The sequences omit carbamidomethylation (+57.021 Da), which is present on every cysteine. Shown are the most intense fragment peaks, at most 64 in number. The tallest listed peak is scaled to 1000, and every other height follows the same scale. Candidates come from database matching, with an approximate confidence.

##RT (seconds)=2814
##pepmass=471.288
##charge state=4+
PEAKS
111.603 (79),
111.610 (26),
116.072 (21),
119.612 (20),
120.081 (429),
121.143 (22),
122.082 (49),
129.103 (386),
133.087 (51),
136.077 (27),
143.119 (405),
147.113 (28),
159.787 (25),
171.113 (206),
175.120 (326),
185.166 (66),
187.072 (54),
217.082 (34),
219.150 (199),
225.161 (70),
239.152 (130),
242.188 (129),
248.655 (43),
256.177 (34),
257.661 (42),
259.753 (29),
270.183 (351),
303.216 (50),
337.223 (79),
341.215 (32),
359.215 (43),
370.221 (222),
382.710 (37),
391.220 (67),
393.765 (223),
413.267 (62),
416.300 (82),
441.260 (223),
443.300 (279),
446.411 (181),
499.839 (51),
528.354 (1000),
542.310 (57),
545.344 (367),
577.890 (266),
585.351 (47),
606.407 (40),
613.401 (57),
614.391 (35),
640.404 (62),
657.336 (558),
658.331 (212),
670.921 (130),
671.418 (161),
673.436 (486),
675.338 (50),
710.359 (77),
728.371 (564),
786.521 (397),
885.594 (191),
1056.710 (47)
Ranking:
- VRNATDAVGIVLKELKR: firm, 99%
Mods: none
Chemical formula: C82H148N26O24
Calculated monoisotopic mass: 1881.1160 Da
Share of listed intensity explained: 79%
Cleavages seen: 15 of 16
Organism: Homo sapiens
Residues whose order the peaks leave open: V1-R2
Peak labels:
  175.12 y(1)
  303.22 y(2)
  416.30 y(3)
  545.34 y(4)
  673.44 y(5)
  337.22 y(5)(2+)
  786.52 y(6)
  393.77 y(6)(2+)
  885.59 y(7)
  443.30 y(7)(2+)
  499.84 y(8)(2+)
  528.35 y(9)(2+)
  577.89 y(10)(2+)
  613.40 y(11)(2+)
  670.92 y(12)(2+)
  256.18 b(2)
  370.22 b(3)
  441.26 b(4)
  542.31 b(5)
  657.34 b(6)
  728.37 b(7)
  239.15 b(2)-17
  120.08 b(2)-17(2+)
  710.36 b(7)-18
  413.27 a(4)
  143.12 internal AV-28
  171.11 internal AV
  187.07 internal DA
  217.08 internal TD
  242.19 internal LK
  270.18 internal VGI
  671.42 y(12)(2+) iso1

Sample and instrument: The sample was taken from Homo sapiens. Proteolysis was carried out with trypsin. Fragmentation was done with HCD.